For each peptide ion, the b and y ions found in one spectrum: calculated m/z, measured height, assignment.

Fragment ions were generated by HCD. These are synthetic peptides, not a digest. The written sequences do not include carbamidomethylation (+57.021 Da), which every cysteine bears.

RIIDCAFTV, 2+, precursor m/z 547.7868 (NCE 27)
118.086;14 y1
219.134;63 y2
329.671;4 b5++
365.189;7 b6++
366.202;2 y3
383.277;4 b3
438.723;5 b7++
489.247;46 b8++
498.303;10 b4
658.334;13 b5
729.371;80 b6
876.440;100 b7
977.487;18 b8

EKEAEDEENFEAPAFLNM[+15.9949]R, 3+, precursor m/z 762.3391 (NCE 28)
175.119;2 y1
258.145;2 b2
348.679;2 y5++
387.187;3 b3
432.723;92 y7++
436.197;11 y3
458.225;4 b4
468.242;19 y8++
537.715;5 b9++
549.281;16 y4
587.267;5 b5
611.249;10 b10++
675.770;8 b11++
696.350;27 y5
702.294;7 b6
711.289;5 b12++
767.387;18 y6
831.337;5 b7
864.440;100 y7
935.477;25 y8
960.379;5 b8
1064.519;11 y9
1074.422;14 b9
1211.588;2 y10
1221.491;7 b10
1350.533;7 b11
1421.570;10 b12

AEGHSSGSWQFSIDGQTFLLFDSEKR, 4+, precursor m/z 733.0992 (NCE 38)
175.119;77 y1
198.087;2 b4++
201.087;8 b2
258.108;7 b3
303.214;58 y2
391.196;4 y6++
395.167;28 b4
432.257;6 y3
447.738;4 y7++
450.186;11 b9++
482.199;26 b5
504.280;3 y8++
519.289;89 y4
569.231;11 b6
577.814;3 y9++
626.253;19 b7
628.338;7 y10++
634.315;52 y5
692.367;3 y11++
713.285;62 b8
720.878;7 y12++
778.391;10 y13++
781.384;97 y6
834.933;3 y14++
878.449;9 y15++
894.468;100 y7
899.364;22 b9
1007.552;67 y8
1027.423;18 b10
1154.620;45 y9
1255.668;41 y10
1383.727;6 y11
1440.748;14 y12
1555.775;12 y13

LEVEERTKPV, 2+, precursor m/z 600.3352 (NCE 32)
215.139;100 y2
243.134;35 b2
342.202;4 b3
343.234;1 y3
365.216;1 y6++
429.738;2 y7++
471.245;1 b4
479.272;15 y8++
493.269;2 b8++
541.796;9 b9++
543.793;9 y9++
729.425;11 y6
756.389;3 b6
857.436;2 b7
858.468;26 y7
957.536;42 y8
985.531;61 b8
1086.579;10 y9

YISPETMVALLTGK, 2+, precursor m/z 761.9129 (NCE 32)
147.113;8 y1
204.134;24 y2
277.155;99 b2
305.182;40 y3
364.187;37 b3
418.266;28 y4
531.350;26 y5
580.323;87 y11++
602.387;58 y6
623.839;29 y12++
701.456;50 y7
822.370;2 b7
832.496;40 y8
933.544;75 y9
992.476;2 b9
1062.586;39 y10
1159.639;97 y11
1246.671;100 y12
1359.755;4 y13

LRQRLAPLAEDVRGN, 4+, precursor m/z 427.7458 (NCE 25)
133.061;2 y1
190.082;2 y2
246.829;2 b6+++
279.180;3 b7+++
280.643;2 y5++
345.164;1 y6++
346.183;11 y3
369.740;41 b6++
418.267;6 b7++
445.252;20 y4
474.809;100 b8++
506.967;3 b13+++
510.327;90 b9++
560.279;38 y5
574.849;15 b10++
632.362;10 b11++
689.321;13 y6
760.358;3 y7

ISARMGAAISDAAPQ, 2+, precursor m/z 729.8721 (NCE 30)
147.076;10 y1
244.129;100 y2
315.166;5 y3
436.245;1 b9++
537.274;5 b11++
572.793;3 b12++
687.361;1 b7
758.398;4 b8
871.482;4 b9
1073.541;6 b11
1144.578;6 b12
1215.615;53 b13

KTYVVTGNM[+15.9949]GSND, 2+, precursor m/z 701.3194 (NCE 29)
134.045;4 y1
230.150;20 b2
248.088;64 y2
335.120;12 y3
392.141;10 y4
393.213;17 b3
432.235;5 b8++
492.282;74 b4
505.752;18 b9++
534.263;5 b10++
539.177;17 y5
577.779;5 b11++
591.350;100 b5
634.801;3 b12++
653.220;8 y6
692.398;31 b6
710.241;16 y7
749.419;7 b7
811.289;35 y8
863.462;18 b8
910.357;14 y9
1009.425;2 y10
1010.498;13 b9
1067.519;9 b10
1154.551;13 b11

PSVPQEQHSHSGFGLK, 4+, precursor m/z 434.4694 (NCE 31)
147.113;80 y1
159.113;100 y3++
185.092;48 b2
260.197;11 y2
284.160;41 b3
317.218;21 y3
373.203;4 y7++
376.512;7 b10+++
381.213;10 b4
416.719;12 y8++
424.530;7 b12+++
464.287;19 y4
473.553;10 b13+++
484.572;62 y13+++
485.249;54 y9++
492.560;5 b14+++
509.272;12 b5
521.308;30 y5
549.278;9 y10++
564.265;4 b10++
608.340;38 y6
613.799;20 y11++
636.292;8 b12++
638.314;6 b6
677.829;10 y12++
726.355;52 y13++
738.337;5 b14++
745.399;18 y7
832.431;23 y8
969.490;6 y9

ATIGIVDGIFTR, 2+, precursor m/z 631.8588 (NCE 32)
173.092;12 b2
175.119;7 y1
276.167;3 y2
343.198;26 b4
423.235;8 y3
456.282;3 b5
536.319;3 y4
545.816;1 y10++
593.341;52 y5
708.367;55 y6
807.436;100 y7
920.520;21 y8
977.541;91 y9
1090.625;13 y10

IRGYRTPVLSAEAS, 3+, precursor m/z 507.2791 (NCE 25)
106.050;19 y1
177.087;11 y2
528.819;3 b9++
572.335;5 b10++
607.854;19 b11++
672.375;100 b12++
707.894;63 b13++

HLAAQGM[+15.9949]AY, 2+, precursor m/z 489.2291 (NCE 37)
182.081;65 y1
251.150;52 b2
253.118;22 y2
261.145;22 b5++
289.656;24 b6++
322.187;12 b3
363.174;2 b7++
393.224;24 b4
521.283;7 b5
578.305;100 b6
725.340;17 b7
796.377;3 b8

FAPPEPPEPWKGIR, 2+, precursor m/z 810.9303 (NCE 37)
175.119;11 y1
219.113;5 b2
288.203;2 y2
345.224;6 y3
443.251;2 y7++
473.319;3 y4
491.777;18 y8++
540.303;100 y9++
653.351;5 y11++
659.399;3 y5
701.878;38 y12++
756.452;43 y6
885.494;6 y7
982.547;32 y8
1079.600;92 y9
1208.642;10 y10
1305.695;28 y11
1402.748;3 y12